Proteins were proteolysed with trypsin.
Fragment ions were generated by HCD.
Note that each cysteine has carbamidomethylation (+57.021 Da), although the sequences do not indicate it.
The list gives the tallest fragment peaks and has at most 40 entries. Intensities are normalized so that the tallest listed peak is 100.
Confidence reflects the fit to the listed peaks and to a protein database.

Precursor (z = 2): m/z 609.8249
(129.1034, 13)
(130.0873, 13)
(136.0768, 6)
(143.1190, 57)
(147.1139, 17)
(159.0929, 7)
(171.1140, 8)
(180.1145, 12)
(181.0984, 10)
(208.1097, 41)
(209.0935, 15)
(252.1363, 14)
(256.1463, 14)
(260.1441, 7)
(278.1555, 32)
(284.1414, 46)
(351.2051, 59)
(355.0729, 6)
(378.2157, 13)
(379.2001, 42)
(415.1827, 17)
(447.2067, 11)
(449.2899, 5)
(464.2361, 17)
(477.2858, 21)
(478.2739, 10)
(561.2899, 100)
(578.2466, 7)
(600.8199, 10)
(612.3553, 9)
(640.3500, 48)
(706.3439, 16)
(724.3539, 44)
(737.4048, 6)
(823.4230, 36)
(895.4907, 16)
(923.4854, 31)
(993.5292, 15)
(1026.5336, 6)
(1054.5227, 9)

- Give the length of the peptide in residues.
  It has 10 residues.

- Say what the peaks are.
  147.11 [y1], 278.16 [y2], 464.24 [y3], 561.29 [y4], 724.35 [y5], 823.42 [y6], 993.53 [y8], 129.10 [y1-18], 130.09 [y1-17], 260.14 [y2-18], 447.21 [y3-17], 208.11 [b2-18], 209.09 [b2-17], 378.22 [b4-18], 379.20 [b4-17], 477.29 [b5-18], 478.27 [b5-17], 640.35 [b6-18], 737.40 [b7-18], 923.49 [b8-18], 1054.52 [b9-18], 600.82 [p-18^2], 143.12 [int. AV-28], 171.11 [int. AV], 256.15 [int. PW-28], 284.14 [int. PW], 415.18 [int. PWM], 578.25 [int. YPWM], 136.08 [Y immonium], 159.09 [W immonium]

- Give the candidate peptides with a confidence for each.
  QPAVVYPWMK (99%)

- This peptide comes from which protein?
  Homeobox protein Hox-D4 (HOXD4, P09016), residues 129 to 138.

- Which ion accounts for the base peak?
  Ion: y4. m/z: 561.2899. Corresponds to the last 4 residues (PWMK), charge 1+.

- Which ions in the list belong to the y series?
  y1, y2, y3, y4, y5, y6 and y8.

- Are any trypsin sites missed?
  None were missed.